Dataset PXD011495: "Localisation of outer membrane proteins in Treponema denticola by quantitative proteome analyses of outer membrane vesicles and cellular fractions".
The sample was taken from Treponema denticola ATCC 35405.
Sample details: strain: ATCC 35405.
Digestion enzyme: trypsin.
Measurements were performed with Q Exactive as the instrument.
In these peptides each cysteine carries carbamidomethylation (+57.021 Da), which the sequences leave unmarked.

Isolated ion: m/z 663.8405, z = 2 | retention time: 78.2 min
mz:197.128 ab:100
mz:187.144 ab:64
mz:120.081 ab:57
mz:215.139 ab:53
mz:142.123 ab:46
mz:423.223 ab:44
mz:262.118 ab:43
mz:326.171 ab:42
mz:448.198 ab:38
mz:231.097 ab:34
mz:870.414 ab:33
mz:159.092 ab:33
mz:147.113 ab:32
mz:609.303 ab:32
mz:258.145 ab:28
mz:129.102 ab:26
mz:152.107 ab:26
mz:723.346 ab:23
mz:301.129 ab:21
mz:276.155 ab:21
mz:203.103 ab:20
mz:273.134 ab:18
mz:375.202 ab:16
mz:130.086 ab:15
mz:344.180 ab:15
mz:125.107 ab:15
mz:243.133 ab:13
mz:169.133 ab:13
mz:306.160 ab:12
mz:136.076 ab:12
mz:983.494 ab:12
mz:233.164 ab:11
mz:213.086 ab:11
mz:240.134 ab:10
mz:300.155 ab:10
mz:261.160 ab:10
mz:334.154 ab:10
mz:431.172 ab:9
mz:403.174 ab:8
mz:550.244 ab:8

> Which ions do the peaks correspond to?
120.081 (imm(F)), 129.102 (y1-H2O), 130.086 (y1-NH3), 147.113 (y1), 159.092 (imm(W)), 187.144 (a2), 197.128 (b2-H2O), 203.103 (int. TE-CO), 213.086 (int. TE-H2O), 215.139 (b2), 231.097 (int. TE), 233.164 (int. IF-CO), 243.133 (int. EI), 258.145 (y2-H2O), 261.160 (int. IF), 262.118 (int. FN), 273.134 (int. NW-CO), 276.155 (y2), 301.129 (int. NW), 306.160 (int. WF-CO), 326.171 (b3-H2O), 334.154 (int. WF), 344.180 (b3), 375.202 (int. IFN), 423.223 (y3), 448.198 (int. FNW), 609.303 (y4), 723.346 (y5), 870.414 (y6), 983.494 (y7)

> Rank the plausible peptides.
LTEIFNWFEK [near certain, 99%]

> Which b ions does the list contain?
b2 and b3.

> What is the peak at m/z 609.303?
At m/z 609.303 the ion is y4, which denotes the last 4 residues (WFEK), charge 1+.

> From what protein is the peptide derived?
Peptidase S9 prolyl oligopeptidase catalytic domain-containing protein (TDE_0100, Q73RI8), residues 643 to 652.